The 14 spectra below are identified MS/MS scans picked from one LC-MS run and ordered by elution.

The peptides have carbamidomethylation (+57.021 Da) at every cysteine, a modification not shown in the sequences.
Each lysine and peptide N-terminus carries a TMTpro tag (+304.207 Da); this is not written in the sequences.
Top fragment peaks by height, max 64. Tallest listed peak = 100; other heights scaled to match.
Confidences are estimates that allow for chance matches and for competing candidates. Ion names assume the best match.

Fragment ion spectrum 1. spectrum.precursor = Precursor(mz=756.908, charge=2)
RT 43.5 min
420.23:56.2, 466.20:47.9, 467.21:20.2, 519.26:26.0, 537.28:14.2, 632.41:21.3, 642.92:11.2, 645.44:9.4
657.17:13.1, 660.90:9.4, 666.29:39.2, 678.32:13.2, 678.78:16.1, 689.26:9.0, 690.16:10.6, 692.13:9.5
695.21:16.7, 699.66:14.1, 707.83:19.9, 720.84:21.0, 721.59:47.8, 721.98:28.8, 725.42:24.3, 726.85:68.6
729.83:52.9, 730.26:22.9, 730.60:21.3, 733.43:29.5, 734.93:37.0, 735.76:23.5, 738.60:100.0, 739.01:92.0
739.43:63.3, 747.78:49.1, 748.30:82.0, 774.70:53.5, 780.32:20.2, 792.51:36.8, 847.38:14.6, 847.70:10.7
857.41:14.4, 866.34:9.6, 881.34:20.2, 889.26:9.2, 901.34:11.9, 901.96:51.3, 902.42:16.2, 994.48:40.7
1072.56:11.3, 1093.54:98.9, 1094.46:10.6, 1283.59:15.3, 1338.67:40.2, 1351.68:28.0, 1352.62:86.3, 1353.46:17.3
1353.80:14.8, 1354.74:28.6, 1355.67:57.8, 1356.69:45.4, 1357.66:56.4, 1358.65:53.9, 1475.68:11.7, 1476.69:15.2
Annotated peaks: b1 420.23 | b2 519.26 | b3 632.41 | y5 666.29 | b4 733.43 | precursor-H2O(2+) 747.78 | y6 780.32 | b5 847.38 | y7 881.34 | y8 994.48 | b7 1072.56 | y9 1093.54 | y9 M+1 1094.46 | b9 1338.67
Putative peptide: DVLTNPQHER
Reliability: 99%

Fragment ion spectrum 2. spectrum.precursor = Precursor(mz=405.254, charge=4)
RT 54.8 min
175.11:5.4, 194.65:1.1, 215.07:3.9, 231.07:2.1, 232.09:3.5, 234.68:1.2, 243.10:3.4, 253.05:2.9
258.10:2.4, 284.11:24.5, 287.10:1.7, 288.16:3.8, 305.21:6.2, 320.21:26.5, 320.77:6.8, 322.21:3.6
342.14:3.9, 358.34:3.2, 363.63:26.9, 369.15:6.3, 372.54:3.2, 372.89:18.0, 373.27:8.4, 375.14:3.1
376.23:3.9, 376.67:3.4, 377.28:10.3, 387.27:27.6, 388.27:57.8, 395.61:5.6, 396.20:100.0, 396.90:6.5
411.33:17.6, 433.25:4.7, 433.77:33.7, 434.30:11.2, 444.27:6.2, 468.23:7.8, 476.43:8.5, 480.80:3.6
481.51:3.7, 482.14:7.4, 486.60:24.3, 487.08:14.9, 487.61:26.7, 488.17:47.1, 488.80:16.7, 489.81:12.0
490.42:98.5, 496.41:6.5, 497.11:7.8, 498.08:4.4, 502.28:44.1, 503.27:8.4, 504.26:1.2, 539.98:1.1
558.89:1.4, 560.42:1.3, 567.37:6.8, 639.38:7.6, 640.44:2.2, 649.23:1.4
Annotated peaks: y1 175.11 | y2 288.16 | y5(2+) 320.21 | y3 387.27 | b5(3+) 411.33 | b2(2+) 433.77 | b1 434.30 | b3(2+) 490.42 | y4 502.28 | y4 M+1 503.27 | y5 639.38 | y5 M+1 640.44
Putative peptide: EKLHDVLR
Reliability: 99%

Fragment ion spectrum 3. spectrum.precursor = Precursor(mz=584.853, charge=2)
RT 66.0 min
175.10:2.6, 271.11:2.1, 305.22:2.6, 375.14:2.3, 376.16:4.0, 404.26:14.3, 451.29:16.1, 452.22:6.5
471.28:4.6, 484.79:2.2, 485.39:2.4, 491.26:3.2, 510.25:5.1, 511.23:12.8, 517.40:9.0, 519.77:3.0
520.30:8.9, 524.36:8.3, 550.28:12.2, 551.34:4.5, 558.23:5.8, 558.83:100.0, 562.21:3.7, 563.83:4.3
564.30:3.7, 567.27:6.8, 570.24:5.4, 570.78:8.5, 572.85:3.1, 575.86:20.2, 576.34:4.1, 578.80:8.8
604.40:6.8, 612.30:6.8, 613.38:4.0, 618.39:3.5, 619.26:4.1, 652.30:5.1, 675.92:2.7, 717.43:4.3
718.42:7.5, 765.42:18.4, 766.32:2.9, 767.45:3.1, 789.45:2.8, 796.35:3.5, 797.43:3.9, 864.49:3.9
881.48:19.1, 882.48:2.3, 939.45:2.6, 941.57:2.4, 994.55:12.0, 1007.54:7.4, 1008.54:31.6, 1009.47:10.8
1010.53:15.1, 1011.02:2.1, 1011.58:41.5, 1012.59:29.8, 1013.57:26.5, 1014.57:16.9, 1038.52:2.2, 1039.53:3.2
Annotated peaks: y1 175.10 | y2-NH3 271.11 | b1 404.26 | b2 517.40 | precursor-H2O(2+) 575.86 | b3 604.40 | y5 652.30 | y6 765.42 | y6 M+1 766.32 | b4 767.45 | b5-NH3 864.49 | b5 881.48 | b5 M+1 882.48 | b6 994.55
Putative peptide: VLSYNIR
Reliability: 99%

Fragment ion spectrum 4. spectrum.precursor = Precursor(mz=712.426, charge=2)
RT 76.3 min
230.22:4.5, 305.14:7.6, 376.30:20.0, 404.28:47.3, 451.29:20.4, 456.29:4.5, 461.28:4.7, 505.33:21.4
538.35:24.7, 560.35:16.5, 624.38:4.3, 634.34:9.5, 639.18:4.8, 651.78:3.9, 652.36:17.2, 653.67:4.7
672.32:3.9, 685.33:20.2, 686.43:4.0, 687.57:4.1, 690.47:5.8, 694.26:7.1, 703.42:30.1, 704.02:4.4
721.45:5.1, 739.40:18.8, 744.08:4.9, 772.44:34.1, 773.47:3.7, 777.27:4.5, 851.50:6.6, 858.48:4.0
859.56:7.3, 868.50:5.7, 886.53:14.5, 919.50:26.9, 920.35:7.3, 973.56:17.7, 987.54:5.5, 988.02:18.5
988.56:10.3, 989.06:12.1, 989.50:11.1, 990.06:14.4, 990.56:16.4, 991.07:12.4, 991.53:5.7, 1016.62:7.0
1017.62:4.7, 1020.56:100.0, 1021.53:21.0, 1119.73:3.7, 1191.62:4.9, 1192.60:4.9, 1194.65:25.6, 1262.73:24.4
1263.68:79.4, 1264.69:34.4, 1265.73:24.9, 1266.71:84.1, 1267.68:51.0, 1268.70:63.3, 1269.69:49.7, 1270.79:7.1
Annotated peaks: a1 376.30 | b1 404.28 | y1 451.29 | b2 505.33 | y2 538.35 | a3 624.38 | b3-H2O 634.34 | b3 652.36 | y3 685.33 | y3 M+1 686.43 | precursor-H2O(2+) 703.42 | b4-H2O 721.45 | b4 739.40 | y4 772.44 | y4 M+1 773.47 | a5 858.48 | b5-H2O 868.50 | b5 886.53 | y5 919.50 | y5 M+1 920.35 | b6 973.56 | y6 1020.56 | y6 M+1 1021.53
Putative peptide: VTFSFSK
Reliability: 99%

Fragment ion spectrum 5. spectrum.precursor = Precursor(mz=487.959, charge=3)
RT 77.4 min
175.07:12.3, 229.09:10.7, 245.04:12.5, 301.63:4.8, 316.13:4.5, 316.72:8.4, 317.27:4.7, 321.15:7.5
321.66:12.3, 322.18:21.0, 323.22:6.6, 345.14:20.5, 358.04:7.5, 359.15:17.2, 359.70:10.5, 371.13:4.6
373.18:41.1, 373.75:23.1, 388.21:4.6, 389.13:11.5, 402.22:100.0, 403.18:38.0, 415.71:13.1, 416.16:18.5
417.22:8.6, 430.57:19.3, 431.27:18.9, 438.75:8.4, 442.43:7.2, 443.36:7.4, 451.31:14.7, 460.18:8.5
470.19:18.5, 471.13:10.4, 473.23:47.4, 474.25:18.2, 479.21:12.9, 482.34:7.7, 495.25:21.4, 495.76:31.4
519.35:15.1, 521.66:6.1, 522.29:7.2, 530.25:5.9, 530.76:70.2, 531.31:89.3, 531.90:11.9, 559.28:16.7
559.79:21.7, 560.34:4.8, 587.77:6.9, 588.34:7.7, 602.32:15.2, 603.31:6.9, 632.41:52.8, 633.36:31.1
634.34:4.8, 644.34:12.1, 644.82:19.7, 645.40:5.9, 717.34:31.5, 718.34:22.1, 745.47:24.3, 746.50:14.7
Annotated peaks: y1 175.07 | y3 345.14 | y7(2+) 373.18 | y8(2+) 430.57 | b8(2+) 559.28 | b9(2+) 587.77 | b3 602.32 | b3 M+1 603.31 | y6 or b10(2+) 644.34 | b4 717.34 | y7 745.47 | y7 M+1 746.50
Putative peptide: ALLDTDALGLR
Reliability: 90%

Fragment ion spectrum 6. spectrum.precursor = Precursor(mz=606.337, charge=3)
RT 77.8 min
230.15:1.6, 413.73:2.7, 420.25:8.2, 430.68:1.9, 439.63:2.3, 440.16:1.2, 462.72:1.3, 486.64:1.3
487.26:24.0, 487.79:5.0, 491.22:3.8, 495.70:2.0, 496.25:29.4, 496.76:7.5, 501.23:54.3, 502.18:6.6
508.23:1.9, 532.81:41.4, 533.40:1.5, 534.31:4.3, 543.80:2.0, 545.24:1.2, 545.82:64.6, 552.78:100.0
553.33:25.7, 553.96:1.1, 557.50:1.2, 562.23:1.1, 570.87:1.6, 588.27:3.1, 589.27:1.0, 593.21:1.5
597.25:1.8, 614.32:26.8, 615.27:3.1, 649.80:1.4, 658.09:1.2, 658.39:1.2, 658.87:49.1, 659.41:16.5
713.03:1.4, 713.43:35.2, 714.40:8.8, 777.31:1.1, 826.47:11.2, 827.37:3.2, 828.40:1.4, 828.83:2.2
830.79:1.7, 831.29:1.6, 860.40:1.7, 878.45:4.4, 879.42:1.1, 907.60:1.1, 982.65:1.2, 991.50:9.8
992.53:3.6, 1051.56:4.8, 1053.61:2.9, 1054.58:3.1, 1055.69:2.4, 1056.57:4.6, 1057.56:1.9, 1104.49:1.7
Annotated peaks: y7(2+) 413.73 | b6-H2O(2+) 487.26 | b6(2+) 496.25 | y4 501.23 | y4 M+1 502.18 | b7-H2O(2+) 543.80 | b7(2+) 552.78 | y5 614.32 | y5 M+1 615.27 | b9(2+) 658.87 | y6 713.43 | y6 M+1 714.40 | y7 826.47 | y7 M+1 827.37 | b5 878.45 | b5 M+1 879.42 | b6 991.50 | b6 M+1 992.53
Putative peptide: EEVDTLIVIPNDR
Reliability: 99%

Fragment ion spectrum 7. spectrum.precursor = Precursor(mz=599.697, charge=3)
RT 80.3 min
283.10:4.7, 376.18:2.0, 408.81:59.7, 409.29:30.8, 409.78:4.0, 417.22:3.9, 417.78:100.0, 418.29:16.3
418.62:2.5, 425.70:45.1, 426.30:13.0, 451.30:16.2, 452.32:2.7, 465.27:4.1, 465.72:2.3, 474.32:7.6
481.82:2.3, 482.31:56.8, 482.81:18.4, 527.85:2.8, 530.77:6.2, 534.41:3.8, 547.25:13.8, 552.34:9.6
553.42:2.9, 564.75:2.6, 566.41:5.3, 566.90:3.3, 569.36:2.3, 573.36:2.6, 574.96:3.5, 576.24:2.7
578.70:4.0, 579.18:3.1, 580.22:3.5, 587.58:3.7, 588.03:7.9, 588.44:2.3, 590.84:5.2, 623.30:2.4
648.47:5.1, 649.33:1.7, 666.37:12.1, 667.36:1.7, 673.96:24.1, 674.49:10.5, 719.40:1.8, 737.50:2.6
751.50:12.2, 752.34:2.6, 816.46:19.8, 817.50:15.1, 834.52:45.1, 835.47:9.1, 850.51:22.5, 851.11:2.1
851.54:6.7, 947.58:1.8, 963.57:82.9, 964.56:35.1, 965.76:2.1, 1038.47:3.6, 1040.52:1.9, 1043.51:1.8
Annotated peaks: y5-H2O(2+) 408.81 | y5(2+) 417.78 | b5(2+) 425.70 | y1 451.30 | y6(2+) 474.32 | b6(2+) 482.31 | b7(2+) 530.77 | y2 552.34 | y2 M+1 553.42 | b8(2+) 566.41 | y3-H2O 648.47 | y3-H2O M+1 649.33 | y3 666.37 | y3 M+1 667.36 | y4 737.50 | b4 751.50 | b4 M+1 752.34 | y5-H2O 816.46 | y5 834.52 | y5 M+1 835.47 | b5 850.51 | y6 947.58 | b6 963.57 | b6 M+1 964.56
Putative peptide: FVAEVLPANTK
Reliability: 99%

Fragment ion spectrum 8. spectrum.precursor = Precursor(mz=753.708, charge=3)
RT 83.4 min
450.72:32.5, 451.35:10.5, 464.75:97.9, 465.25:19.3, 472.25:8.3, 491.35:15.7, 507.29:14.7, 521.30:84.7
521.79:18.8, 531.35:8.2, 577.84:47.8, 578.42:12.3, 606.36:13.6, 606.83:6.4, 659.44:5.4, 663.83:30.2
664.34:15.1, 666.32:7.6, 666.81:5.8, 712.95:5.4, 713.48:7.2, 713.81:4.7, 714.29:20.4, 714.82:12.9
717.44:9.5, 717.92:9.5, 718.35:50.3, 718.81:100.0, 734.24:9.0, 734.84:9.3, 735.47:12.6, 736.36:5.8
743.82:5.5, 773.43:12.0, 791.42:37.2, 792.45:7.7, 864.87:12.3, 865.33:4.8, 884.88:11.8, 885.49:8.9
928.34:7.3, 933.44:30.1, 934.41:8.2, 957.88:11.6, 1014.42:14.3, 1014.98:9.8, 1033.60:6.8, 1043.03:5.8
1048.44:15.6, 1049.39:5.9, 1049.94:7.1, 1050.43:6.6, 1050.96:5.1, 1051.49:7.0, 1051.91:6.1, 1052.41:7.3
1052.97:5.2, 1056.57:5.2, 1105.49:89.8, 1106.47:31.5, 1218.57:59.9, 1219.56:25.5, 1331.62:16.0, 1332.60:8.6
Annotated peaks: b6(2+) 464.75 | b2 491.35 | b7(2+) 521.30 | y4 531.35 | b8(2+) 577.84 | b9(2+) 606.36 | y6 659.44 | b10(2+) 663.83 | y13(2+) 666.32 | y14(2+) or b11-H2O(2+) 734.84 | b11(2+) 743.82 | y8 773.43 | b5 791.42 | b5 M+1 792.45 | b15(2+) 864.87 | y17(2+) 884.88 | b6 928.34 | y9 933.44 | y9 M+1 934.41 | b16(2+) 957.88 | b17(2+) 1014.42 | b18(2+) 1043.03 | y10 1048.44 | y10 M+1 1049.39 | y11 1105.49 | y11 M+1 1106.47 | y12 1218.57 | y12 M+1 1219.56 | y13 1331.62 | y13 M+1 1332.60
Putative peptide: ADGWGHLLGDCGGGAWIGR
Reliability: 99%

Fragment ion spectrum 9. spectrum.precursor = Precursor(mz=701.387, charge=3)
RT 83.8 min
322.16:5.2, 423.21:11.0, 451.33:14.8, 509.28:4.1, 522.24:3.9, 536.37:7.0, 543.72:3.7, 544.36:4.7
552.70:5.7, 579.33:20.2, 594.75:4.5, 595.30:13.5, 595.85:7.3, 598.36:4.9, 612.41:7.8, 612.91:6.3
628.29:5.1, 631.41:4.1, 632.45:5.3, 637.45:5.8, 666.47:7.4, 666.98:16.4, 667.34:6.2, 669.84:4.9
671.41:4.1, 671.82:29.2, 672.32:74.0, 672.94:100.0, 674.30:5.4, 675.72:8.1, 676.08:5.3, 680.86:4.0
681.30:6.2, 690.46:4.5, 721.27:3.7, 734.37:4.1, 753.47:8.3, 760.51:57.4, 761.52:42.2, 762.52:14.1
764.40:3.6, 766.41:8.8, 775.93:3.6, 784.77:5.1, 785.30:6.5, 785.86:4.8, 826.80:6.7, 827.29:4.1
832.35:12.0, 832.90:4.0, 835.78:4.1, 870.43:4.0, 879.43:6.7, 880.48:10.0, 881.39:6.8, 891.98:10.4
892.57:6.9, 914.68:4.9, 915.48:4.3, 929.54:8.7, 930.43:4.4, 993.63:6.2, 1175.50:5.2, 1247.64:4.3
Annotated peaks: y10(2+) 595.30 | b10(2+) 612.41 | b4 631.41 | b11(2+) 669.84 | y12(2+) 672.32 | b5 760.51 | y6 764.40 | y7 879.43 | b7 914.68
Putative peptide: LGGVEPGPVIDPYTIDR
Reliability: 85%

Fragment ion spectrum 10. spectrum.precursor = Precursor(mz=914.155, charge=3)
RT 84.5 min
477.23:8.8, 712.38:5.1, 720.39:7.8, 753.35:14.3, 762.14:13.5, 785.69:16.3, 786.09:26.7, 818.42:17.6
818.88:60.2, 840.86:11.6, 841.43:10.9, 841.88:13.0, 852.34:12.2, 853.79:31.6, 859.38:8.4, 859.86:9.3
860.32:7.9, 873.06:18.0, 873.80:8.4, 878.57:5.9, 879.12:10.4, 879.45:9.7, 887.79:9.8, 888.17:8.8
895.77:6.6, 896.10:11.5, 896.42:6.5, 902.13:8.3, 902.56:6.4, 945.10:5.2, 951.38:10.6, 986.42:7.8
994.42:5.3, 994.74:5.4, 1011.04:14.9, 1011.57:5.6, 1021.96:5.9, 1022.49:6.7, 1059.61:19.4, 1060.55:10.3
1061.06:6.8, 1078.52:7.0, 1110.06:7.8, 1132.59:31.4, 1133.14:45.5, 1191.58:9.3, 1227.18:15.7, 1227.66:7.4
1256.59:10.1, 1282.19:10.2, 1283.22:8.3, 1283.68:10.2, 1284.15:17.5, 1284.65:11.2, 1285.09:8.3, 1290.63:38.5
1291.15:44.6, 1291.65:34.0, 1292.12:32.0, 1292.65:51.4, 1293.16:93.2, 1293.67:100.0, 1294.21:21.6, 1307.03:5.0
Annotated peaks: b2 477.23 | y6 720.39 | b4 753.35 | b15(2+) 841.88 | b5 852.34 | y17(2+) 859.86 | y18(2+) 895.77 | y19(2+) 945.10 | b6 951.38 | y20(2+) 994.74 | b18(2+) 1011.04 | b7 1022.49 | y9 1059.61 | b20(2+) 1110.06 | y22(2+) 1132.59 | b21(2+) 1191.58 | b22(2+) 1227.18 | b23(2+) 1284.15
Putative peptide: GDFEVVASGGTSGGRPLEVVYALR
Reliability: 99%

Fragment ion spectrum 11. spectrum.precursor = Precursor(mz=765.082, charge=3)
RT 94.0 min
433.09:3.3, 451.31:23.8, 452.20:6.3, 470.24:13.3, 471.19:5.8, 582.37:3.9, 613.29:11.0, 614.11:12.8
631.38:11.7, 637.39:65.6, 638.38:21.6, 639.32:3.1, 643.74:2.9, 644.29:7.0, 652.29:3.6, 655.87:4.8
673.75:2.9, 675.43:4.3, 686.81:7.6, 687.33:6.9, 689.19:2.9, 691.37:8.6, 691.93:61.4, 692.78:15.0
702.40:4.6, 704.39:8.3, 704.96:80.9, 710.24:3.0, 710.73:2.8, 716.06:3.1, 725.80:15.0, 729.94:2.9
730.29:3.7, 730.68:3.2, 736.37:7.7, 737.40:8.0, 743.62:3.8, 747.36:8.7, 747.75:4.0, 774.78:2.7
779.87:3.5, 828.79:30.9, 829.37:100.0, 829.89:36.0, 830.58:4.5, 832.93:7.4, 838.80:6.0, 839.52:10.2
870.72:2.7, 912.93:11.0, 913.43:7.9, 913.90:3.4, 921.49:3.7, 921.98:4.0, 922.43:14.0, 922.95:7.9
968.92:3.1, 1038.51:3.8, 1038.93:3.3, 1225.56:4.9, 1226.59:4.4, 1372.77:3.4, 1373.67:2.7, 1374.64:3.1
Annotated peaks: y1 451.31 | y1 M+1 452.20 | b9(2+) 613.29 | y2 637.39 | y2 M+1 638.38 | b10(2+) 686.81 | b4-NH3 691.37 | y3 736.37 | b5-H2O 747.36 | b13(2+) 829.37 | b14-H2O(2+) 912.93 | y5 921.49 | b9 1225.56 | b9 M+1 1226.59 | b10 1372.77 | b10 M+1 1373.67
Putative peptide: QAGFGLM(+15.99)EAFGQVWK
Reliability: 90%

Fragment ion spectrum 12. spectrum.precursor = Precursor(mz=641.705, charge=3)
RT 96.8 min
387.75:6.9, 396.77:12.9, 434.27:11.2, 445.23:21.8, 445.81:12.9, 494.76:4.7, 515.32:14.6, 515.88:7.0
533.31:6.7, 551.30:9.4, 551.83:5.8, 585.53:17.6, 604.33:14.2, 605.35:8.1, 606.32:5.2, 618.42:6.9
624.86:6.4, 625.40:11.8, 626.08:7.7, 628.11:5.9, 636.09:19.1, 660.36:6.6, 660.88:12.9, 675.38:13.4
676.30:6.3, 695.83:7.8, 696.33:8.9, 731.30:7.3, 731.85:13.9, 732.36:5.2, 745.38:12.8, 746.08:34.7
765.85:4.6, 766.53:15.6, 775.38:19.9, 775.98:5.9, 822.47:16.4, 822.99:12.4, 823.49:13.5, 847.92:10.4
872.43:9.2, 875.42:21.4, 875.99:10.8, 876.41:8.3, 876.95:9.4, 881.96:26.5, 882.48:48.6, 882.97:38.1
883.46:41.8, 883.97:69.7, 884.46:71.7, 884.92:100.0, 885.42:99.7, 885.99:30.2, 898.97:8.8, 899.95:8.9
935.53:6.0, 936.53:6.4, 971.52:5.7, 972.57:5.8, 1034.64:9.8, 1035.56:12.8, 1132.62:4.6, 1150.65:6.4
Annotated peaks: b4(2+) 387.75 | b1 434.27 | b5(2+) or y4-NH3 445.23 | b6(2+) 494.76 | y5-H2O 515.32 | y5 533.31 | b7(2+) 551.30 | y6 604.33 | b3 618.42 | b8(2+) 624.86 | precursor-H2O(3+) 636.09 | b9(2+) 660.88 | y7 675.38 | y7 M+1 676.30 | b10(2+) 696.33 | b11(2+) 731.85 | y14(2+) 745.38 | b12(2+) 775.38 | y8 822.47 | b5-NH3 872.43 | b14(2+) 875.42 | y9 935.53 | b6-NH3 971.52 | y10 1034.64 | y11-NH3 1132.62
Putative peptide: EAIRDVLFAAASLSR
Reliability: 99%

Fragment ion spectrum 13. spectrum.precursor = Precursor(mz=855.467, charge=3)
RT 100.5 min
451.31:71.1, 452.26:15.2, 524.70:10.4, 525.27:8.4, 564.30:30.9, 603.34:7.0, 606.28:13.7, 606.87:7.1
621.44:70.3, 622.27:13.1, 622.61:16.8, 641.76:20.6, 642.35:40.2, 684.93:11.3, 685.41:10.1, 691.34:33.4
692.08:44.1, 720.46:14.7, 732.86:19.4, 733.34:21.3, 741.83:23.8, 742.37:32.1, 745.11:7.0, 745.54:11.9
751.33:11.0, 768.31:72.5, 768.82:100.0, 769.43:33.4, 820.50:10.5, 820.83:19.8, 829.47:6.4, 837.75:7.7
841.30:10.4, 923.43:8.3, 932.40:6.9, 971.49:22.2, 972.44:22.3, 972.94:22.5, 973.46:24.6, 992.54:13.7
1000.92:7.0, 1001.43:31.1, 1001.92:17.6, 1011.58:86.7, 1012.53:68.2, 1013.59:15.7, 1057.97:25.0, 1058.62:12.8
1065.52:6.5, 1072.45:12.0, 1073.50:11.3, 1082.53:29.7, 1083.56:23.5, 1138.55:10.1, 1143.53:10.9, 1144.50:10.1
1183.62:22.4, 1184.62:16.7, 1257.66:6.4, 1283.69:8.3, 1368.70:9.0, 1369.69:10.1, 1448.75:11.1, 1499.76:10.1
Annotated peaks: y5 603.34 | y12(2+) 642.35 | y6-NH3 685.41 | b11(2+) 691.34 | b12-H2O(2+) 732.86 | b12(2+) 742.37 | b13-H2O(2+) 768.31 | b6 820.50 | b16(2+) 932.40 | y9 1011.58 | y9 M+1 1012.53 | y10-NH3 1065.52 | y10 1082.53 | y10 M+1 1083.56 | b20(2+) 1138.55 | y11 1183.62 | y11 M+1 1184.62
Putative peptide: ATASGQDIYAVTAPLVVEALDR
Reliability: 90%

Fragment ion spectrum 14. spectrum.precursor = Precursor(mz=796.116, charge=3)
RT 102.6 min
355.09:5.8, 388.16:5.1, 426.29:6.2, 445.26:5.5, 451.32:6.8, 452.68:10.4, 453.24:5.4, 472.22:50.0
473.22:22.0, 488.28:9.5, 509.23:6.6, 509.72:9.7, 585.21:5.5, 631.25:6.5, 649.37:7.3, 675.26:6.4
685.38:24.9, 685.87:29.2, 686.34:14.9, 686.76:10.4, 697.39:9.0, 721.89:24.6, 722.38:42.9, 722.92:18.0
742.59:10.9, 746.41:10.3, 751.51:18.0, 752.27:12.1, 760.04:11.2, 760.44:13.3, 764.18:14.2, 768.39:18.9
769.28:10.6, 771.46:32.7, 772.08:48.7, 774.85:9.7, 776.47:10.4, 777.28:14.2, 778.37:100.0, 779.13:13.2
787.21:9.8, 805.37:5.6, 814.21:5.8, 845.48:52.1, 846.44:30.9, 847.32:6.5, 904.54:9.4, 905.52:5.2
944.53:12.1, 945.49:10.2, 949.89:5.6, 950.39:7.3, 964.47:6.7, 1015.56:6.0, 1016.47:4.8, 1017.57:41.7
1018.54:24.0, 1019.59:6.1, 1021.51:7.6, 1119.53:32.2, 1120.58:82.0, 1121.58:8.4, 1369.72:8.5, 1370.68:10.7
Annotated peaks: b2-H2O 445.26 | y4 488.28 | y12(2+) 685.87 | b12(2+) 722.38 | b13(2+) 771.46 | y7 845.48 | y7 M+1 846.44 | b7 904.54 | b7 M+1 905.52 | y8 944.53 | b16(2+) 949.89 | y9 1015.56 | y9 M+1 1016.47 | b8 1017.57 | b8 M+1 1018.54 | y12 1369.72
Putative peptide: SAAAVAELPQEAVPLFEALR
Reliability: 90%

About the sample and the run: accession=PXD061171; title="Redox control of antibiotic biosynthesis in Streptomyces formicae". The analysed material came from Streptomyces formicae. Sample conditions: material: whole-cell biomass; medium: SFM agar; time: 5 days growth. Digestion protease: trypsin. The instrument in this experiment was Orbitrap Eclipse; ions were fragmented by CID. Fragment tolerance: 0.5 m/z.